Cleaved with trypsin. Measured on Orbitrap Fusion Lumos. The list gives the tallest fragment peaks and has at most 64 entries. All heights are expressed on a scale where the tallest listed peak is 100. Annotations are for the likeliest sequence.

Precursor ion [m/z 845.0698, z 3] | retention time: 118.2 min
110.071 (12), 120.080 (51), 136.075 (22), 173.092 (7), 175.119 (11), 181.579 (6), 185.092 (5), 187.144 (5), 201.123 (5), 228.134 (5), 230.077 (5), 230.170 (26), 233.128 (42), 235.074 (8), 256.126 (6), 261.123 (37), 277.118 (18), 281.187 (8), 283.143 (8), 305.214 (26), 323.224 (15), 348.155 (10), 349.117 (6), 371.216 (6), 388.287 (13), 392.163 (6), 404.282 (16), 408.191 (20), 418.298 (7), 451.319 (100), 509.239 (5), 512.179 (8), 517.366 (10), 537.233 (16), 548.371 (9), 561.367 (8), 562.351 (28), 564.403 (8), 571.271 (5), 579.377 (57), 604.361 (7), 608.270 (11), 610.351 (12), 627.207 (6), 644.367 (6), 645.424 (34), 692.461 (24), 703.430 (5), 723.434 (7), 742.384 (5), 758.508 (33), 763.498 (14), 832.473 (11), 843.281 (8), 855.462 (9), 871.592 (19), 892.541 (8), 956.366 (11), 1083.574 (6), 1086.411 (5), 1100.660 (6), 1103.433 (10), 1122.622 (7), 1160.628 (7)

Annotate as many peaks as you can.
451.319 = y1+ | 579.377 = y2+ | 692.461 = y3+ | 763.498 = y4+ | 892.541 = y5+ | 235.074 = b2+ | 349.117 = b3+ | 512.179 = b4+ | 627.207 = b5+ | 843.281 = b7+ | 956.366 = b8+ | 1103.433 = b9+ | 561.367 = y2-H2O+ | 562.351 = y2-NH3+ | 1086.411 = b9-NH3+ | 348.155 = internal FEA | 392.163 = internal MPY | 408.191 = internal PYF | 537.233 = internal PYFE | 608.270 = internal PYFEA | 120.080 = F immonium | 136.075 = Y immonium | 305.214 = cleaved tag

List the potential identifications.
M(ox)SNYDTDLFMPYFEAIQK(tmtpro) (99%)

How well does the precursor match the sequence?
The theoretical m/z is 845.0699, which gives an error of -0.1 ppm.